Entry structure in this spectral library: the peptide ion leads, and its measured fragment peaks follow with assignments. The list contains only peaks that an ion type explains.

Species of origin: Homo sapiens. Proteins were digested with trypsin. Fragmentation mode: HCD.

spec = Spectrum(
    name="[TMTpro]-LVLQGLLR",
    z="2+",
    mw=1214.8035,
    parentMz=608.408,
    mz_values=np.array([158.09,175.12,271.18,305.22,384.26,390.31,418.30,458.31,517.37,630.45,699.45,798.52,815.53,911.60]),
    intensity_values=np.array([312,1000,300,398,189,197,482,188,322,285,175,222,617,191]),
    annotation=["y1-17","y1","y2-17","cleaved tag","y3-17","a1","b1","y4","b2","b3","y6","y7","b5","b6-17"]
)
P(correct): 0.99

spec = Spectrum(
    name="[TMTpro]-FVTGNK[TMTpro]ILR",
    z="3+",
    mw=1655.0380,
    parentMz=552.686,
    mz_values=np.array([112.09,120.08,158.09,175.12,271.18,288.20,305.22,401.29,424.29,452.29,502.83,602.89,604.38,628.39,652.40,676.42,684.93,705.43,709.42,741.46,823.46,947.63,1004.65,1088.68,1105.70,1204.77]),
    intensity_values=np.array([78,598,81,1000,88,107,293,88,106,398,50,128,76,528,118,78,176,91,114,137,121,106,132,78,355,283]),
    annotation=["R-17 immonium","F immonium","y1-17","y1","y2-17","y2","cleaved tag","y3","a1","b1","y6(2+)","y8(2+)","int. GNK[TMTpro]","b6(2+)","b3","b7-17(2+)","b7(2+)","int. TGNK[TMTpro]","b4","b8(2+)","b5","y5","y6","y7-17","y7","y8"]
)
P(correct): 0.99

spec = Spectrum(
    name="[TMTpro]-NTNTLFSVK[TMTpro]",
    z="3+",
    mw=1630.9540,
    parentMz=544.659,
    mz_values=np.array([120.08,305.22,419.26,451.32,520.31,550.39,634.35,637.42,707.40,717.38,735.40,784.49,820.48,848.48]),
    intensity_values=np.array([1000,139,254,902,128,214,427,368,194,449,704,218,110,247]),
    annotation=["F immonium","cleaved tag","b1","y1","b2","y2","b3","y3","a4","b4-18","b4","y4","a5","b5"]
)
P(correct): 0.99

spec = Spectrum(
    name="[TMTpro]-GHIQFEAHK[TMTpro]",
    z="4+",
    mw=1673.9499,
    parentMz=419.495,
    mz_values=np.array([110.07,120.08,181.11,209.10,223.16,242.15,248.14,250.15,251.15,259.11,276.14,277.12,294.69,305.22,306.69,330.21,334.24,362.24,370.72,394.73,405.17,444.26,451.32,468.27,471.30,499.30,508.78,523.29,523.78,532.30,544.29,584.38,588.38,588.83,612.38,659.42,740.44]),
    intensity_values=np.array([1000,68,18,27,36,25,23,110,30,14,14,16,155,183,35,48,15,215,177,15,15,50,529,33,104,335,56,23,48,17,18,22,67,15,78,31,19]),
    annotation=["H immonium","F immonium","int. AH-28","int. AH","int. HI-28","int. IQ","int. QF-28","b2(2+)","int. HI","int. FE-18","int. QF","int. FE","y2(2+)","cleaved tag","b3(2+)","y3(2+)","a1","b1","b4(2+)","y4(2+)","int. QFE","b5(2+)","y1","y5(2+)","a2","b2","b6(2+)","y6-18(2+)","y6-17(2+)","y6(2+)","b7(2+)","a3","y2","y7(2+)","b3","y3","b4"]
)
P(correct): 0.99